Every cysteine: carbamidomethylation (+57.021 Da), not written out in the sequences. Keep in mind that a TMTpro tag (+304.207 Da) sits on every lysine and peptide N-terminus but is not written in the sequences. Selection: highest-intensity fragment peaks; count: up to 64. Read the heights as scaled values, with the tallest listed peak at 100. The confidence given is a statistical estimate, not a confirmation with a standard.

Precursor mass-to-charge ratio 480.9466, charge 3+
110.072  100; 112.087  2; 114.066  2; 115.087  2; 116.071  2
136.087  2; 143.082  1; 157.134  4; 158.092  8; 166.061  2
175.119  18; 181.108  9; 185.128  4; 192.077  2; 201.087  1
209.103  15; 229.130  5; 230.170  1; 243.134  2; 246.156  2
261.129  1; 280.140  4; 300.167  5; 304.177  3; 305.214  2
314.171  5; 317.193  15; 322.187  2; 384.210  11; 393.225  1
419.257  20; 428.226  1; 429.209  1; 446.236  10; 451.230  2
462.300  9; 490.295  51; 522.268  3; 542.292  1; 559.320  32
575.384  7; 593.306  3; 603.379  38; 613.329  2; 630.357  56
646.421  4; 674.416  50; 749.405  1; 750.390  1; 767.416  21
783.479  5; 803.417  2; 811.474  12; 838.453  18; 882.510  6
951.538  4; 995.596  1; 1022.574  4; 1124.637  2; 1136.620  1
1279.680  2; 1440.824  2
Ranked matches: {"NALAHALQ(deam)AAR": "confident, 99%"}
Modified residues: deamidation on Q8
Elemental formula: C56[13C]7H106N18[15N]2O18
Calculated monoisotopic mass: 1439.8170 Da
Intensity explained: 96%
Bonds covered: 10 of 10
Taxon: Python bivittatus
Precursor neutral mass: 1439.818 Da
Order not fixed by the main ion series: none
Marked peaks:
110.072  100 imm. H; 112.087  2 imm. R-17; 114.066  2 none; 115.087  2 internal-AA-28; 116.071  2 none
136.087  2 none; 143.082  1 internal-AA; 157.134  4 internal-AL-28; 158.092  8 y1-17; 166.061  2 none
175.119  18 y1; 181.108  9 internal-AH-28; 185.128  4 internal-AL; 192.077  2 none; 201.087  1 internal-Q(deam)A
209.103  15 internal-AH; 229.130  5 y2-17; 230.170  1 none; 243.134  2 internal-LQ(deam); 246.156  2 y2
261.129  1 none; 280.140  4 internal-AHA; 300.167  5 y3-17; 304.177  3 none; 305.214  2 whole tag
314.171  5 internal-ALQ(deam); 317.193  15 y3; 322.187  2 internal-LAH; 384.210  11 y7^2; 393.225  1 internal-ALAH
419.257  20 b1; 428.226  1 y4-18; 429.209  1 y4-17; 446.236  10 y4; 451.230  2 internal-HALQ(deam)
462.300  9 a2; 490.295  51 b2; 522.268  3 none; 542.292  1 y5-17; 559.320  32 y5
575.384  7 a3; 593.306  3 none; 603.379  38 b3; 613.329  2 y6-17; 630.357  56 y6
646.421  4 a4; 674.416  50 b4; 749.405  1 none; 750.390  1 y7-17; 767.416  21 y7
783.479  5 a5; 803.417  2 none; 811.474  12 b5; 838.453  18 y8; 882.510  6 b6
951.538  4 y9; 995.596  1 b7; 1022.574  4 y10; 1124.637  2 b8; 1136.620  1 none
1279.680  2 none; 1440.824  2 parent

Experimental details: The analysed material came from Python bivittatus. Sample conditions: material: heart ventricle tissue; mixed: pooled feeding timepoints (TMT multiplex). Peptides were produced with trypsin as the protease. Mass spectrometer: Q Exactive HF-X. Fragments with a clear isotope pattern were recalculated as singly charged ions.